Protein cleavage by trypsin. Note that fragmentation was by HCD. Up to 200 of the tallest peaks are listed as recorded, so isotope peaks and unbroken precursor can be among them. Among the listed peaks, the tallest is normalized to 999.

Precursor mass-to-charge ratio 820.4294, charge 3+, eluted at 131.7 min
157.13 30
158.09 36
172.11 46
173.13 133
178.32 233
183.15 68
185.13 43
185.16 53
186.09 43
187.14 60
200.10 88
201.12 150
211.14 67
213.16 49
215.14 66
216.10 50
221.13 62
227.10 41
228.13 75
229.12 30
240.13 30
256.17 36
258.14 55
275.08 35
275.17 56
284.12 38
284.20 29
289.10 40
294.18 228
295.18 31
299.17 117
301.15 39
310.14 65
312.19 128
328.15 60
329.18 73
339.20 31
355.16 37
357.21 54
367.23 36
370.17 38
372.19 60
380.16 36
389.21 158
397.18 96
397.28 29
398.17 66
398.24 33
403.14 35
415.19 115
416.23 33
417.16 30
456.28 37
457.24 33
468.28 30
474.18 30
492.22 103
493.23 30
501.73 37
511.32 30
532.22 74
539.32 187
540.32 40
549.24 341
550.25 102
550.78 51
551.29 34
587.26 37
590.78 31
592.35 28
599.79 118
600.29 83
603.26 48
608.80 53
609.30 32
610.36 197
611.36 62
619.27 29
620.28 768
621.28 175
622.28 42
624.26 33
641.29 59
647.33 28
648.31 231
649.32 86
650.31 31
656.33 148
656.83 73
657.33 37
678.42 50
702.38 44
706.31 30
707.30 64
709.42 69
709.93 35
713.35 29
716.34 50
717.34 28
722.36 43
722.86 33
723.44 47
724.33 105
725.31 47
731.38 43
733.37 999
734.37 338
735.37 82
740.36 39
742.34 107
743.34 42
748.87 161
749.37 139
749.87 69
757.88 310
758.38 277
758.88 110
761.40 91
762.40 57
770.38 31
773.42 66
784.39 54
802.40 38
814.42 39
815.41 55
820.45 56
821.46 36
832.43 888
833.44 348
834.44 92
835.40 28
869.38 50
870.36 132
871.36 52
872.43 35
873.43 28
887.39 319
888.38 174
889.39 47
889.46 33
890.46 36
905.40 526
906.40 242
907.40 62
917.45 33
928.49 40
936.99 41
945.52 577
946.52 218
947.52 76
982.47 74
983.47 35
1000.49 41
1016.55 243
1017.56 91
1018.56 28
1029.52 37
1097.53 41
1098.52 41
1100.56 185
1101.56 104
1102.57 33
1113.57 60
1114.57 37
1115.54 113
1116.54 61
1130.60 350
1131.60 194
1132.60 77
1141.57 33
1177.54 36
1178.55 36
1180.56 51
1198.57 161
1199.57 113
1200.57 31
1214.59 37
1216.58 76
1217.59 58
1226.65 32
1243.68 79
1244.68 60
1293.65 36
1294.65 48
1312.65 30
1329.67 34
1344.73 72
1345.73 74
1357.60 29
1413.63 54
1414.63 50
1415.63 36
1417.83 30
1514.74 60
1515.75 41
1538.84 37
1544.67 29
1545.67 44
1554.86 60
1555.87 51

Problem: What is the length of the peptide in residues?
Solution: A total of 22 residues.

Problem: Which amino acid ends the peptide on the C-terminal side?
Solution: Lysine, K.

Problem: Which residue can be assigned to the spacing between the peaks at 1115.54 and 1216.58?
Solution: The peaks are 101.04 apart, matching threonine (T) with residue mass 101.05.

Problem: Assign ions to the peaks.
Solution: y_2 +QK 275.17, y_3 +N 389.21, y_4 +C(+57.02) 549.24, y_5 +A 620.28, y_6 +L 733.37, y_7 +V 832.43, y_8 +L 945.52, y_9 +A 1016.55, y_10 +N 1130.60, y_11 +L 1243.68, y_12 +T 1344.73, y_14 +PL 1554.86, b_2 +QA 200.10, b_3 +T 301.15, b_4 +N 415.19, b_6 +PE 641.29, b_7 +T 742.34, b_8 +Y 905.40, b_10 +PL 1115.54, b_11 +T 1216.58, b_12 +L 1329.67, b_14 +NA 1514.74, y_2-NH3 258.14, y_3-NH3 372.19, y_4-NH3 532.22, y_5-NH3 603.26, y_6-NH3 716.34, y_7-NH3 815.41, y_8-NH3 928.49, y_10-NH3 1113.57, y_11-NH3 1226.65, b_3-NH3 284.12, b_4-H2O 397.18, b_4-NH3 398.17, b_6-NH3 624.26, b_7-H2O 724.33, b_7-NH3 725.31, b_8-H2O 887.39, b_10-H2O 1097.53, b_11-H2O 1198.57, b_12-NH3 1312.65, a_2 172.11, parent-H2O+++ 814.42, int(AL-CO) 157.13, int(NA-CO) 158.09, int(PL-CO) 183.15, int(AL) 185.13, int(LV-CO) 185.16, int(NA) 186.09, int(LT-CO) 187.14, int(PL) 211.14, int(LV) 213.16, int(LT) 215.14, int(TN) 216.10, int(PE) 227.10, int(LN) 228.13, int(C(+57.02)N) 275.08, int(ALV) 284.20, int(PLT-H2O) 294.18, int(LNA) 299.17, int(PET-H2O) 310.14, int(PLT) 312.19, int(PET) 328.15, int(TLN) 329.18, int(ALVL) 397.28, int(NALV) 398.24, int(C(+57.02)NQ) 403.14, int(AC(+57.02)NQ) 474.18, int(PLTLN) 539.32, int(PLTLNA) 610.36, int(PLT-H2O) isotope 295.18, int(PLTLN) isotope 540.32, y_4 isotope 550.25, int(PLTLNA) isotope 611.36, y_5 isotope 621.28, y_5 2nd isotope 622.28, y_6-NH3 isotope 717.34, y_6 isotope 734.37, y_6 2nd isotope 735.37, b_7 isotope 743.34, y_7 isotope 833.44, y_7 2nd isotope 834.44, b_8-H2O isotope 888.38, b_8-H2O 2nd isotope 889.39, b_8 isotope 906.40, b_8 2nd isotope 907.40, y_8 isotope 946.52, y_8 2nd isotope 947.52, y_9 isotope 1017.56, y_9 2nd isotope 1018.56, y_10-NH3 isotope 1114.57, b_10 isotope 1116.54, y_10 isotope 1131.60, y_10 2nd isotope 1132.60, b_11-H2O isotope 1199.57, b_11-H2O 2nd isotope 1200.57, b_11 isotope 1217.59, y_11 isotope 1244.68, y_12 isotope 1345.73, b_14 isotope 1515.75, y_14 isotope 1555.87

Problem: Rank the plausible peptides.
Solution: QATNPETYPLTLNALVLAC(+57.02)NQK (high, 99%)

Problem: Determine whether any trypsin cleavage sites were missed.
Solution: The peptide contains none.

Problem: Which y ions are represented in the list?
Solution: y2, y3, y4, y5, y6, y7, y8, y9, y10, y11, y12 and y14.

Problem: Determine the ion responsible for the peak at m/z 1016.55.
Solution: At m/z 1016.55 the ion is y_9, which denotes the last 9 residues (ALVLACNQK), charge 1+.